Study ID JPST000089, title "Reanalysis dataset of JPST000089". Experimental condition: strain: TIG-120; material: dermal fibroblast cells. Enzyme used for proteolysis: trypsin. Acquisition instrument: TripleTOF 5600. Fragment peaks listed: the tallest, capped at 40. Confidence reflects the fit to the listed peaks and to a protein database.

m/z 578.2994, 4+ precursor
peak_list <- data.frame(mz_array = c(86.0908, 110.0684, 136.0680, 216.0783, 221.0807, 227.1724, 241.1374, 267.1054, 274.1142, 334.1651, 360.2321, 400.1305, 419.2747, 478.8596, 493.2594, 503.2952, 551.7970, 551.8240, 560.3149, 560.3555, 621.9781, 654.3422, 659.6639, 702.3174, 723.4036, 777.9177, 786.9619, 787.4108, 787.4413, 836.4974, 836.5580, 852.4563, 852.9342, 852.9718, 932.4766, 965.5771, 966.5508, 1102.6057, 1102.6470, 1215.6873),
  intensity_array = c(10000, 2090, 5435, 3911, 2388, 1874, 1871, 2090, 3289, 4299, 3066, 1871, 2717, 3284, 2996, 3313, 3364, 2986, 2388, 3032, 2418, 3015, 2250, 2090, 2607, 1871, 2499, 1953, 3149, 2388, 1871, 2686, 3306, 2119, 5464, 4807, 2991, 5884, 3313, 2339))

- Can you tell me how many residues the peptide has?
  Length: 19 residues.

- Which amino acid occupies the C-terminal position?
  Arginine, R.

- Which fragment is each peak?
    360.2321 y3 +GKR
  560.3555 y5 +TV
  723.4036 y6 +Y
  836.4974 y7 +I
  1102.6057 y9 +HE
  551.7970 y9(2+)
  1215.6873 y10 +I
  852.4563 y14(2+)
  932.4766 y15(2+) +C(+57.02)
  621.9781 y15(3+)
  659.6639 y16(3+) +I
  777.9177 y13-H2O(2+)
  110.0684 immonium H

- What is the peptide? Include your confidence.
  YGIIC(+57.02)MEDLIHEIYTVGKR (99%)

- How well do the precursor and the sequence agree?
  Calculation gives m/z 578.2960, hence an error of +5.9 ppm.

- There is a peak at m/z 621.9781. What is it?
  m/z 621.9781 is identified as y15(3+), representing the last 15 residues (CMEDLIHEIYTVGKR), charge 3+.

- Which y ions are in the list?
  y3, y5, y6, y7, y9, y10, y14, y15 and y16.

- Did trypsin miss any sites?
  Missed sites: 1, after K18.